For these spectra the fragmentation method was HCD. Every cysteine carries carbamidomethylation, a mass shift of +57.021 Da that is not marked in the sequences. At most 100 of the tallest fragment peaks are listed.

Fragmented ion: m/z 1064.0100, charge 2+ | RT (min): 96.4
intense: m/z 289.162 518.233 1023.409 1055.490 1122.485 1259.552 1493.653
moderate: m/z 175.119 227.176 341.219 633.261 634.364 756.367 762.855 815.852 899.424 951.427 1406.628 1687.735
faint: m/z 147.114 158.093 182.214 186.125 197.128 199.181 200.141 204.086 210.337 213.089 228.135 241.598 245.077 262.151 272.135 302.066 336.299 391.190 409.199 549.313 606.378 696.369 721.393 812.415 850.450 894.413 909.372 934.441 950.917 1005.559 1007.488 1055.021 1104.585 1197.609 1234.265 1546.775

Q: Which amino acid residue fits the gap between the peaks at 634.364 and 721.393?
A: They sit 87.029 apart, and that matches serine (S) (residue mass 87.032).

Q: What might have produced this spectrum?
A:
* IINVGHSFHVNFEDNDNR (almost certain)

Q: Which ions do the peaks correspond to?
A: y1-NH3 158.093; y1 175.119; a2 199.181; int. IN-CO 200.141; b2 227.176; int. IN 228.135; int. ED 245.077; y2-NH3 272.135; y2 289.162; b3 341.219; y4 518.233; a6 606.378; y5 633.261; b6 634.364; b7 721.393; y13²⁺ 815.852; b8-H2O 850.450; y7 909.372; y16²⁺ 950.917; y8 1023.409; precursor-NH3²⁺ 1055.490; b10 1104.585; y9 1122.485; y10 1259.552; y11 1406.628; y12 1493.653; y14 1687.735

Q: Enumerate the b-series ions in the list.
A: b2, b3, b6, b7 and b10.

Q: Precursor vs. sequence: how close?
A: Error in ppm: +5.9 (calculated m/z 1064.0038).